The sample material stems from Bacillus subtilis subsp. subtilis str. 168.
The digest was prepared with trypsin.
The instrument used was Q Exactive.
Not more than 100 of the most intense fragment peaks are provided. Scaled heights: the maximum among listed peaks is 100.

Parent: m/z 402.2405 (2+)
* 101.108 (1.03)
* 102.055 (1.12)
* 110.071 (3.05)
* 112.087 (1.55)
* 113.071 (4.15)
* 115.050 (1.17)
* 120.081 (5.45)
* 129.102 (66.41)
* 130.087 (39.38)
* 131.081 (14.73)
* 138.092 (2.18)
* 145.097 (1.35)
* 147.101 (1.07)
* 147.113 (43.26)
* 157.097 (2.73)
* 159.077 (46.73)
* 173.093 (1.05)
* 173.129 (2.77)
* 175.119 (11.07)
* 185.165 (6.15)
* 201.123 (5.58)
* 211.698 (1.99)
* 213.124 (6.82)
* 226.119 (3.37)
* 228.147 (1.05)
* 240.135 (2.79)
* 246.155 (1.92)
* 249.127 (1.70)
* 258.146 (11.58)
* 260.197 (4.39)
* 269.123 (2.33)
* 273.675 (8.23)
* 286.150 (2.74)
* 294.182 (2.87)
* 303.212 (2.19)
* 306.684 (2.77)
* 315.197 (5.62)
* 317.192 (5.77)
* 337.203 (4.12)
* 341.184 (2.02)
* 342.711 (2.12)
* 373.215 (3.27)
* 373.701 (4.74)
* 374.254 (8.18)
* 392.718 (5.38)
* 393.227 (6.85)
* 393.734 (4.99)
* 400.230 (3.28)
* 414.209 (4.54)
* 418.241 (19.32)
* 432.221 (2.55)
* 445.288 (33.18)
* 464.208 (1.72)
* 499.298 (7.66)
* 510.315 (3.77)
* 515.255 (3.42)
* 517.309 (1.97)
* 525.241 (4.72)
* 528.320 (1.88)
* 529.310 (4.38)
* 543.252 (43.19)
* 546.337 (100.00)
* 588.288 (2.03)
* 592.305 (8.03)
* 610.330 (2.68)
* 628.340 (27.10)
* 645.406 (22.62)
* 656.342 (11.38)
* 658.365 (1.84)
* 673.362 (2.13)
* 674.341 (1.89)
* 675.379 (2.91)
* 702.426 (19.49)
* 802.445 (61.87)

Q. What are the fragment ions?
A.
546.337: y5
129.102: y1-H2O
159.077: b2
147.113: y1
130.087: y1-NH3
445.288: y4
645.406: y6
702.426: y7
131.081: a2
258.146: b3
273.675: y5²⁺
374.254: y3
201.123: int(VT)
529.310: y5-NH3
400.230: int(TAAR)
240.135: b3-H2O
173.129: int(VT-CO)
157.097: int(GV)
303.212: y2
342.711: y7-H2O²⁺
341.184: b4-H2O
112.087: imm R-NH3
145.097: int(TA-CO)
173.093: int(TA)
228.147: int(AR)
101.108: imm K

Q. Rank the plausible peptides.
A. TGVTAARK (confidence 99%)

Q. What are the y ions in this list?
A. y1, y2, y3, y4, y5, y6 and y7.

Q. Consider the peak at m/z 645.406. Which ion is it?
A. At m/z 645.406 the ion is y6, which denotes the last 6 residues (VTAARK), charge 1+.

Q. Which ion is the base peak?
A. Peak m/z 546.337 -> y5: the last 5 residues (TAARK), charge 1+.

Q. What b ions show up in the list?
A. b2 and b3.